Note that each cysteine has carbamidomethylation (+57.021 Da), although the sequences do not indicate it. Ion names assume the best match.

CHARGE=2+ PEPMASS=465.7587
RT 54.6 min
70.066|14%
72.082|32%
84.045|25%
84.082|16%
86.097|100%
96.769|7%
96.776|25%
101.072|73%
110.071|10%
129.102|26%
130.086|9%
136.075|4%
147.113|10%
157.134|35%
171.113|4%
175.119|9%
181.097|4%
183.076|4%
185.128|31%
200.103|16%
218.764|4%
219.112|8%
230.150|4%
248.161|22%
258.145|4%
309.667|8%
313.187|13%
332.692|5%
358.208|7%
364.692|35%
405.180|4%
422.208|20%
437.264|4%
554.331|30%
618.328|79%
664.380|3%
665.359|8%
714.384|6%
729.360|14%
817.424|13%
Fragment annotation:
147.113: y1 +K
422.208: y3 +M[+15.9949]Q
618.328: y5 +PV
309.667: y5++
817.424: y7 +AQ
185.128: b2 +IA
313.187: b3 +Q
129.102: y1-H2O
130.086: y1-NH3
258.145: y2-NH3
358.208: y3-CH4SO
405.180: y3-NH3
554.331: y5-CH4SO
729.360: y6-NH3
157.134: a2
200.103: AQ internal
70.066: immonium P
72.082: immonium V
84.045: immonium Q-NH3
84.082: immonium K-NH3
86.097: immonium L/I
101.072: immonium Q
First choice: IAQPVM[+15.9949]QK
Conf.: high
Mods: oxidation on M6
Monoisotopic mass: 929.5004 Da
Mass error: +2.6 ppm
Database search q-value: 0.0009
Precursor neutral mass: 929.503 Da

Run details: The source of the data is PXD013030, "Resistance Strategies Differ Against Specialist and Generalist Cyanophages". The sample: organism: Synechococcus; treatment: cyanophage infection. enzyme=trypsin. Spectra were recorded on Q Exactive using HCD fragmentation.